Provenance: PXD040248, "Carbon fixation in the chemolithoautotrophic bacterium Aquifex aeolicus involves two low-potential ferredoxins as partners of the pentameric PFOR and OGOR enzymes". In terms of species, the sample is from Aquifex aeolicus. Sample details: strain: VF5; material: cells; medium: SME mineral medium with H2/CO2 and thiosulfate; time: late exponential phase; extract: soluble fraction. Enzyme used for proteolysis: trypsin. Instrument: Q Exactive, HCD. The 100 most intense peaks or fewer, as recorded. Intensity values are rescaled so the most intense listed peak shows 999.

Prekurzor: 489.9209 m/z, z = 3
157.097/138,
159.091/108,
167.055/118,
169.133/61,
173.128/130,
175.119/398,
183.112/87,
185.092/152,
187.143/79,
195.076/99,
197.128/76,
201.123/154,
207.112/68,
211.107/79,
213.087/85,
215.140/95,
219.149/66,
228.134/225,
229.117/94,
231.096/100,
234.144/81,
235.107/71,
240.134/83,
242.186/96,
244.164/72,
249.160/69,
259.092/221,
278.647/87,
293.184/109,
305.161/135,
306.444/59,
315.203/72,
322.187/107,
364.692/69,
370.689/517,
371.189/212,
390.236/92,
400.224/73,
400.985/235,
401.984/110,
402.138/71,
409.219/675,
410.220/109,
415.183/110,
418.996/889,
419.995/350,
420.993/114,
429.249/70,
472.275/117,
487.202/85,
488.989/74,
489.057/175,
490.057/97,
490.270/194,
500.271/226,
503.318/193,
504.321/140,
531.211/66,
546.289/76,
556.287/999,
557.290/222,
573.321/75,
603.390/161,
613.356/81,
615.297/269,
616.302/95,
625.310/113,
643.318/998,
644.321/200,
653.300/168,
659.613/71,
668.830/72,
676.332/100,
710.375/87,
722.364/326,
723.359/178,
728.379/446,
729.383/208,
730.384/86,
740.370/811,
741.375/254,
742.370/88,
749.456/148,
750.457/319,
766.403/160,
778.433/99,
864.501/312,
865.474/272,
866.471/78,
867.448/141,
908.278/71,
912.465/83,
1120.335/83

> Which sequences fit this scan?
IKEEIDPSFSFR
Confidence: 99%

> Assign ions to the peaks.
int(PS-CO) = 157.097 | y1 = 175.119 | int(PS) = 185.092 | int(ID-CO) = 201.123 | int(SF-CO) = 207.112 | int(DP) = 213.087 | int(ID) = 229.117 | int(EE-CO) = 231.096 | int(SF) = 235.107 | b2 = 242.186 | int(EE) = 259.092 | y4^2+ = 278.647 | y2-NH3 = 305.161 | y2 = 322.187 | b6^2+ = 364.692 | y6^2+ = 370.689 | y6^2+ isotope = 371.189 | y3 = 409.219 | y3 isotope = 410.220 | a4 = 472.275 | int(EEID) = 487.202 | b4 = 500.271 | y4 = 556.287 | y4 isotope = 557.290 | b5 = 613.356 | y5-H2O = 625.310 | y5 = 643.318 | y5 isotope = 644.321 | y11-H2O^2+ = 668.830 | b6-H2O = 710.375 | y6-H2O = 722.364 | b6 = 728.379 | b6 isotope = 729.383 | b6 2nd isotope = 730.384 | y6 = 740.370 | y6 isotope = 741.375 | b8 = 912.465

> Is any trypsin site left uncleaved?
The enzyme failed to cut after K2, giving a count of 1.

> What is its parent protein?
succinate dehydrogenase (frdB1, O66828), residues 42 to 53.

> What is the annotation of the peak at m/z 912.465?
It is b8 at m/z 912.465: the first 8 residues (IKEEIDPS), charge 1+.

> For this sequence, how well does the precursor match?
Theoretical m/z = 489.9208, thus error = +0.2 ppm.